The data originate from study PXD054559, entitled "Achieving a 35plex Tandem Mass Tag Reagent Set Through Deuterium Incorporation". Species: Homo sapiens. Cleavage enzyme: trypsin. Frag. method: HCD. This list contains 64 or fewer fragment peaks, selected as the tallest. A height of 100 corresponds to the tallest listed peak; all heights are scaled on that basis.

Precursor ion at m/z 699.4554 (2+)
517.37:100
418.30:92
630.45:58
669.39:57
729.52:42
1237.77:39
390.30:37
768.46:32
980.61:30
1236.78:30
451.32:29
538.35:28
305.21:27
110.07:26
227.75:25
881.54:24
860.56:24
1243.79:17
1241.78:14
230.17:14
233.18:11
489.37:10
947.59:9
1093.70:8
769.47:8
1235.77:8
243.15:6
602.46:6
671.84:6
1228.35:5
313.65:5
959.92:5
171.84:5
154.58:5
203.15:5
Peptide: (tmtpro)-LVLVMSK(tmtpro), moderate; or (tmtpro)-IVIVMSK(tmtpro), very low
The sequence fits with Ile and with Leu.
Precursor neutral mass: 1396.896 Da
Interpreted peaks for the first candidate:
517.37:100 = b2
418.30:92 = b1
630.45:58 = b3
669.39:57 = y3
729.52:42 = b4
1237.77:39 = ?
390.30:37 = a1
768.46:32 = y4
980.61:30 = y6
1236.78:30 = ?
451.32:29 = y1
538.35:28 = y2
305.21:27 = intact tag
110.07:26 = ?
227.75:25 = ?
881.54:24 = y5
860.56:24 = b5
1243.79:17 = ?
1241.78:14 = ?
230.17:14 = ?
233.18:11 = ?
489.37:10 = a2
947.59:9 = b6
1093.70:8 = ?
769.47:8 = ?
1235.77:8 = ?
243.15:6 = ?
602.46:6 = a3
671.84:6 = ?
1228.35:5 = ?
313.65:5 = ?
959.92:5 = ?
171.84:5 = ?
154.58:5 = ?
203.15:5 = ?